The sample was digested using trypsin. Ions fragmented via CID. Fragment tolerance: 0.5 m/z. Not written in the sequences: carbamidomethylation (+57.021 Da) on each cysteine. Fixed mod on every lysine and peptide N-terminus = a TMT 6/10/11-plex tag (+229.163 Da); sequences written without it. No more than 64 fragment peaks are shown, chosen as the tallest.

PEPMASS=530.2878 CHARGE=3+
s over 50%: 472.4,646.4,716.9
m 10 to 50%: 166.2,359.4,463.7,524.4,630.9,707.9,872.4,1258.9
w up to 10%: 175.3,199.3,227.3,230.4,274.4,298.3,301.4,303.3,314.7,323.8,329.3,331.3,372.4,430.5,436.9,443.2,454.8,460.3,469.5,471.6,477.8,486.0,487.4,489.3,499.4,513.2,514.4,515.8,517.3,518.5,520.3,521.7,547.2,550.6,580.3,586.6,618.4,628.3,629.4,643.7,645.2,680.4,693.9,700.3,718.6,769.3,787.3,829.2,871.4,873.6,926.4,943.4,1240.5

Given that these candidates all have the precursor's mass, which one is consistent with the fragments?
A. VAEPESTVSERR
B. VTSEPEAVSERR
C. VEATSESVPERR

Which one? B, VTSEPEAVSERR. The b and y ions that match come to 14 for A, 20 for B and 12 for C.

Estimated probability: 0.90
Other possibilities: VTSEPEVASERR, probability 0.10
Peaks accounted for (first sequence): 175.3 y1, 331.3 y2, 166.2 y2(2+), 547.2 y4, 359.4 y6(2+), 630.9 y11(2+), 329.3 b1, 430.5 b2, 517.3 b3, 872.4 b6, 436.9 b6(2+), 1258.9 b10, 707.9 b11(2+), 700.3 y6-NH3, 618.4 a4, 472.4 y8(2+) or b7(2+), 646.4 y5 or b4, 524.4 p-H2O(3+), 518.5 b3 13C